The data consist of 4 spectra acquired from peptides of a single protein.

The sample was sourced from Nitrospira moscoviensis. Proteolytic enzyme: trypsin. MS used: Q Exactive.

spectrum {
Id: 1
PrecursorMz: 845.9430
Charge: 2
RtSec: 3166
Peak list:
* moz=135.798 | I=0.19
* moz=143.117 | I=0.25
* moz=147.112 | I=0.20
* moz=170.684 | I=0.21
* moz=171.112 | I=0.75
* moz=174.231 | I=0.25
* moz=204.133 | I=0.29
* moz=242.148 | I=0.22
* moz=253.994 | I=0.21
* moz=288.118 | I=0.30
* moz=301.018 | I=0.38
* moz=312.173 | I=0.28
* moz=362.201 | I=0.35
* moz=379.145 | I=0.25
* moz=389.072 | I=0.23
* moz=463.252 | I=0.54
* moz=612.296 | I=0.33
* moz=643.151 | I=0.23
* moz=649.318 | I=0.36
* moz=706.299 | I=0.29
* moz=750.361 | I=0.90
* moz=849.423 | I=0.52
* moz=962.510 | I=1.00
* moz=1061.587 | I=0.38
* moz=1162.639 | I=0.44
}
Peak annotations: y(1) = 147.112; y(2) = 204.133; y(4) = 362.201; y(5) = 463.252; y(7) = 649.318; y(8) = 750.361; y(9) = 849.423; y(10) = 962.510; y(11) = 1061.587; y(12) = 1162.639; b(2) = 171.112; b(3) = 242.148; b(7)-H2O = 612.296; a(2) = 143.117; ATD internal = 288.118
Top candidate: VAATDATVLVTGETGTGK - firm

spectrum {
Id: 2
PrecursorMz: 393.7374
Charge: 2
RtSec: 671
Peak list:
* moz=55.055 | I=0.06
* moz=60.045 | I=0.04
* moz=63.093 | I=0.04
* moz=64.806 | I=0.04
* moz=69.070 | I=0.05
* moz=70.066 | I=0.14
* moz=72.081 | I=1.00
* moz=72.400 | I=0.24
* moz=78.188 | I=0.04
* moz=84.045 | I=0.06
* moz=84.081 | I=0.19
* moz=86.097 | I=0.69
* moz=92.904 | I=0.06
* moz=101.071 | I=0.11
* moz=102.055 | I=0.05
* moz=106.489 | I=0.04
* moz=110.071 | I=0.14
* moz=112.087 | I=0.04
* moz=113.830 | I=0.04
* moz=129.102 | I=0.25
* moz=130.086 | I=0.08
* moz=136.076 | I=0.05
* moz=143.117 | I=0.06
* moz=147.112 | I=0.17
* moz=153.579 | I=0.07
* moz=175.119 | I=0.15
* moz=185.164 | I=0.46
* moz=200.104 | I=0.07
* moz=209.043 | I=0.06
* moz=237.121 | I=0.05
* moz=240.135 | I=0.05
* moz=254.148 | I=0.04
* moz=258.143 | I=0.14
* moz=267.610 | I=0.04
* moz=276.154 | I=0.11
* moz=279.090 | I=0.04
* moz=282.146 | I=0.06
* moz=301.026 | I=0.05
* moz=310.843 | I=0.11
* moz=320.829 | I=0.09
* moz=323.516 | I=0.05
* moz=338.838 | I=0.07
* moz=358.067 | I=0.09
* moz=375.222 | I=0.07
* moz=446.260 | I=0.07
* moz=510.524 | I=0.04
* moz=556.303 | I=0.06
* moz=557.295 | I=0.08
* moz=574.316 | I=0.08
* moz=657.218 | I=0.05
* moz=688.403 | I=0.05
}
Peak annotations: y(1) = 147.112; y(2) = 276.154; y(3) = 375.222; y(4) = 446.260; y(5) = 574.316; y(1)-H2O = 129.102; y(1)-NH3 = 130.086; y(2)-H2O = 258.143; y(5)-H2O = 556.303; y(5)-NH3 = 557.295; a(2) = 185.164; QA internal = 200.104; Imm-V = 72.081; Imm-E-H2O = 84.045; Imm-K-NH3 = 84.081; Imm-L/I = 86.097; Imm-Q = 101.071; Imm-E = 102.055
Top candidate: VLQAVEK - firm

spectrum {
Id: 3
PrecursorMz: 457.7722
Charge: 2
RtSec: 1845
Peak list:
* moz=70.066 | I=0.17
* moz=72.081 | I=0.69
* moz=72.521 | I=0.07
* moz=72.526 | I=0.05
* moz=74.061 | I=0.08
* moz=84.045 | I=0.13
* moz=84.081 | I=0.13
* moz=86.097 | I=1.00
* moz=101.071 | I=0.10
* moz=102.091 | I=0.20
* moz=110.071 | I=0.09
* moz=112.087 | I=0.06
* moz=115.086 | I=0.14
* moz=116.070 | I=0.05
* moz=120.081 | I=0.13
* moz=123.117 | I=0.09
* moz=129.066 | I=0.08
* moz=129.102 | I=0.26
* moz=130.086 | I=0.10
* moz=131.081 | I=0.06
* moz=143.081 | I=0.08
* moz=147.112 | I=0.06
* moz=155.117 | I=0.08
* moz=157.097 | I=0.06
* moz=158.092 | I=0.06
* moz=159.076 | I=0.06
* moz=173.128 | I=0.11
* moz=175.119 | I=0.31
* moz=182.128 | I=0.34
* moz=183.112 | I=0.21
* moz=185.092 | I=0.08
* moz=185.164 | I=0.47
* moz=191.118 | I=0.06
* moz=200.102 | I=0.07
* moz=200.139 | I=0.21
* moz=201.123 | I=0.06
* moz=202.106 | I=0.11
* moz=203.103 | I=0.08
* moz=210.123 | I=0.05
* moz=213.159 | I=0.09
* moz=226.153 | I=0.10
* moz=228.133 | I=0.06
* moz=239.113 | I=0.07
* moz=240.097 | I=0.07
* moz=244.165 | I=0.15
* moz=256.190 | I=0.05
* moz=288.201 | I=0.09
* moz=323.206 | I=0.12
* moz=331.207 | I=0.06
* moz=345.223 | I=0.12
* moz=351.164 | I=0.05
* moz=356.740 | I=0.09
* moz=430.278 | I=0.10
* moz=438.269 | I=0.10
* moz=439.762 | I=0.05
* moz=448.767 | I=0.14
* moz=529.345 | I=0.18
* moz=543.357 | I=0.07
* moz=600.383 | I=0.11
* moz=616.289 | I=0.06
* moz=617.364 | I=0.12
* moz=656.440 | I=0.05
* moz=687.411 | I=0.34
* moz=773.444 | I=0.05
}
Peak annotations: y(1) = 175.119; y(2) = 288.201; y(3) = 345.223; y(5) = 529.345; y(6) = 600.383; y(7) = 687.411; b(2) = 228.133; y(1)-NH3 = 158.092; b(2)-H2O = 210.123; a(1) = 101.071; a(2) = 200.139; p-H2O++ = 448.767; Imm-V = 72.081; Imm-Q-NH3 = 84.045; Imm-L/I = 86.097; Imm-R-NH3 = 112.087
Top candidate: QVSAALGIR - firm

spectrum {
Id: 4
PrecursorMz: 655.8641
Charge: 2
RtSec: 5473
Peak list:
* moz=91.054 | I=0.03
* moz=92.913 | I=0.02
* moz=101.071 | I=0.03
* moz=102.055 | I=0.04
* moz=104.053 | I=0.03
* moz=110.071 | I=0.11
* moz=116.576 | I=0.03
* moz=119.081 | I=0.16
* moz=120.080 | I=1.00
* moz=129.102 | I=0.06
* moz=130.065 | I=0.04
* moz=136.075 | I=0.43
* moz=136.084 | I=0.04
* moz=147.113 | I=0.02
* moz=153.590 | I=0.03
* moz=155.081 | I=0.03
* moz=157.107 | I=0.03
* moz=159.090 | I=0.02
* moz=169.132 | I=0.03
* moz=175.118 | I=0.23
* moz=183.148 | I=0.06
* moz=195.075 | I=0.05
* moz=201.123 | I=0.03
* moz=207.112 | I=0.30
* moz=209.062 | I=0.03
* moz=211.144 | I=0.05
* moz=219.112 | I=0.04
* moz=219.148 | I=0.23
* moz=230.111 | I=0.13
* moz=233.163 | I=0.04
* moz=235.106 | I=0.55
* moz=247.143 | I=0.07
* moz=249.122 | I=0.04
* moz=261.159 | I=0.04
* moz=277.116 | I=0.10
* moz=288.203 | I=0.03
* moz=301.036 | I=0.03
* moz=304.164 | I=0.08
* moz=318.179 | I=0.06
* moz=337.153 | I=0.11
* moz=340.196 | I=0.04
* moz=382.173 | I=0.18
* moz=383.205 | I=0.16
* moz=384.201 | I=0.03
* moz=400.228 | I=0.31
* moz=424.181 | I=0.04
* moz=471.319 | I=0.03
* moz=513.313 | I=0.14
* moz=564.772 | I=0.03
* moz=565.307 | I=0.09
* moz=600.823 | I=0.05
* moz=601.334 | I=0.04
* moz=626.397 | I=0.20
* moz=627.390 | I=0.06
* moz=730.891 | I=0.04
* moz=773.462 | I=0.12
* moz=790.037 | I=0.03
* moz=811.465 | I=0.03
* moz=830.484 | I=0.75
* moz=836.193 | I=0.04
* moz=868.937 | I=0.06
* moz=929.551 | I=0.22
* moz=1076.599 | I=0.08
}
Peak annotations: y(1) = 175.118; y(4) = 400.228; y(5) = 513.313; y(6) = 626.397; y(7) = 773.462; y(8) = 830.484; y(9) = 929.551; b(2) = 235.106; b(3) = 382.173; y(1)-H2O = 157.107; y(4)-NH3 = 383.205; a(2) = 207.112; PG internal = 155.081; LP-CO internal = 183.148; LP internal = 211.144; AF internal = 219.112; FV-CO internal = 219.148; FL-CO internal = 233.163; FV internal = 247.143; FL internal = 261.159; FVG internal = 304.164; AFV internal = 318.179; Imm-F = 120.080; Imm-Y = 136.075
Top candidate: YAFVGFLLPGAR - firm

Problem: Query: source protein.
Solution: Transcriptional regulator, NifA subfamily, Fis Family (NITMOv2_4005, A0A0K2GHP8).

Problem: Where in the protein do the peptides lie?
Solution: QVSAALGIR (47-55), YAFVGFLLPGAR (56-67), VLQAVEK (500-506), VAATDATVLVTGETGTGK (507-524).

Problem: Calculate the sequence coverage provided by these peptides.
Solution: In residues: 46 of 797, or 6%.